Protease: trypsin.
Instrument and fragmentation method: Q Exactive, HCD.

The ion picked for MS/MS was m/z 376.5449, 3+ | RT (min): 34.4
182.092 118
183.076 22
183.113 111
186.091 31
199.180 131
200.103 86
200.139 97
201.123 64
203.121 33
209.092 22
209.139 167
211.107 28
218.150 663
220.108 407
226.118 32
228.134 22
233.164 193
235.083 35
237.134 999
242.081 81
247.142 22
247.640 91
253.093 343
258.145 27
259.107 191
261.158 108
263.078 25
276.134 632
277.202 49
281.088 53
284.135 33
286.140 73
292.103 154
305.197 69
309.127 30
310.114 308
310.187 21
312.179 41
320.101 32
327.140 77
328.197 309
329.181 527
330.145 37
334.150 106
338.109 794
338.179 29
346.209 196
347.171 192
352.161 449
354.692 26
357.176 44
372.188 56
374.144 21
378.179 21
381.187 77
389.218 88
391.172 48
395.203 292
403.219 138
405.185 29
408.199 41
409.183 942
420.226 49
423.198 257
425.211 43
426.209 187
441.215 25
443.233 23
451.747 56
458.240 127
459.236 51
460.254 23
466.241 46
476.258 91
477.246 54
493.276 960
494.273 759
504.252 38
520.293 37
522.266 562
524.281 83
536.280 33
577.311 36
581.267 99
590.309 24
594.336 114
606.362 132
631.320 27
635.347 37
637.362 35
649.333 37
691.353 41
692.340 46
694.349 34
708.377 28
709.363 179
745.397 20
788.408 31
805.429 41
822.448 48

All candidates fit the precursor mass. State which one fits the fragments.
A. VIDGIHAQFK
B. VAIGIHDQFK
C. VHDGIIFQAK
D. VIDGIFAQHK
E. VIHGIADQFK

Answer: C

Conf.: 99%
Fragment assignments:
| m/z | ion |
|---|---|
| 218.150 | y2 +AK |
| 346.209 | y3 +Q |
| 493.276 | y4 +F |
| 247.142 | y4++ |
| 606.362 | y5 +I |
| 237.134 | b2 +VH |
| 352.161 | b3 +D |
| 409.183 | b4 +G |
| 522.266 | b5 +I |
| 635.347 | b6 +I |
| 200.139 | y2-H2O |
| 201.123 | y2-NH3 |
| 328.197 | y3-H2O |
| 329.181 | y3-NH3 |
| 334.150 | b3-H2O |
| 391.172 | b4-H2O |
| 504.252 | b5-H2O |
| 209.139 | a2 |
| 381.187 | a4 |
| 494.273 | a5 |
| 200.103 | int QA |
| 233.164 | int IF-CO |
| 253.093 | int HD |
| 261.158 | int IF |
| 276.134 | int FQ |
| 286.140 | int DGI |
| 310.114 | int HDG |
| 347.171 | int FQA |
| 389.218 | int IFQ |
| 423.198 | int HDGI |
| 460.254 | int IFQA |